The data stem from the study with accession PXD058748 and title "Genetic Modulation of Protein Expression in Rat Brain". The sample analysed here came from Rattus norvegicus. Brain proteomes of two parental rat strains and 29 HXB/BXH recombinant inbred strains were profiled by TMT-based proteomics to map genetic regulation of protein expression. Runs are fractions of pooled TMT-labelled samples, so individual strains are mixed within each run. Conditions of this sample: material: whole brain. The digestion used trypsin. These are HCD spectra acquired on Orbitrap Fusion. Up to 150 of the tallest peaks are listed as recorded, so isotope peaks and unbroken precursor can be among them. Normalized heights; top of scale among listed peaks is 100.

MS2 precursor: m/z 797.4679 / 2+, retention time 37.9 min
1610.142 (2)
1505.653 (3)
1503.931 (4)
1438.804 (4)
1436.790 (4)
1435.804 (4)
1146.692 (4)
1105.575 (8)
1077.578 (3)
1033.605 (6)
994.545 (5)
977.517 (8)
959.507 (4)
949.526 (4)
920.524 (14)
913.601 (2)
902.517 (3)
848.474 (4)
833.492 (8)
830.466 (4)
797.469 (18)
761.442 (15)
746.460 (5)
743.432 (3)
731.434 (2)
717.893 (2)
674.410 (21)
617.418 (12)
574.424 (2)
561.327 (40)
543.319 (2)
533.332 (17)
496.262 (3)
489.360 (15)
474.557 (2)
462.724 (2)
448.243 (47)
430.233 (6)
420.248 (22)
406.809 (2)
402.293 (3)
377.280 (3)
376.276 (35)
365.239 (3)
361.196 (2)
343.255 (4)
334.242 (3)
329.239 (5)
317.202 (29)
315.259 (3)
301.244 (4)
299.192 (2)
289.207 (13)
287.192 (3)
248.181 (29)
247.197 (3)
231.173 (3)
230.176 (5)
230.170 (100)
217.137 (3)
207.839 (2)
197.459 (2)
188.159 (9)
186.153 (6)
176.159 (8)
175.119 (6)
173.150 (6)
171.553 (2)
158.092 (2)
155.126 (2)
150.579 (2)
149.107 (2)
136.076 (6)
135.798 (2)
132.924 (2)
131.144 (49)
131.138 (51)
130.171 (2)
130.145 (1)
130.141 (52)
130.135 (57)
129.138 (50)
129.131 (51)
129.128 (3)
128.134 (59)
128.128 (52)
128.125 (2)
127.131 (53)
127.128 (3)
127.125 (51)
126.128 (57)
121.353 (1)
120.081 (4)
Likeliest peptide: [TMT6plex]-SMLLSSEQLK[TMT6plex]
Match probability: 0.99
Close rivals: none in contention
Mods: a TMT 6/10/11-plex tag on the N-terminus and a TMT 6/10/11-plex tag on K10 | Formula: C64[13C]8H126N14[15N]2O21S | Error: -0.0 ppm | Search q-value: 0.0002 | Source protein: Phosphatidylinositol 4,5-bisphosphate 3-kinase catalytic subunit alpha isoform (Pik3ca, A0A0G2K344) | Stretches of unproven order: none
Matched peaks: 230.170 -> whole tag | 128.134 -> tag reporter | 126.128 -> tag reporter | 130.135 -> tag reporter | 127.131 -> tag reporter | 130.141 -> tag reporter | 128.128 -> tag reporter | 129.131 -> tag reporter | 131.138 -> tag reporter | 127.125 -> tag reporter | 129.138 -> tag reporter | 131.144 -> tag reporter | 448.243 -> b2+ | 561.327 -> b3+ | 376.276 -> y1+ | 317.202 -> b1+ | 420.248 -> a2+ | 674.410 -> b4+ | 797.469 -> p++ | 533.332 -> a3+ | 761.442 -> b5+ | 489.360 -> y2+ | 920.524 -> y6+ | 289.207 -> a1+ | 617.418 -> y3+ | 833.492 -> y5+ | 977.517 -> b7+ | 1105.575 -> b8+ | 430.233 -> b2-H2O+ | 1033.605 -> y7+ | 746.460 -> y4+ | 830.466 -> b6-H2O+ | 959.507 -> b7-H2O+ | 949.526 -> a7+ | 1146.692 -> y8+ | 848.474 -> b6+ | 231.173 -> whole tag isotope | 129.128 -> tag reporter | 1077.578 -> a8+ | 127.128 -> tag reporter | 902.517 -> y6-H2O+ | 377.280 -> y1+ isotope | 743.432 -> b5-H2O+ | 543.319 -> b3-H2O+ | 128.125 -> tag reporter | 130.145 -> tag reporter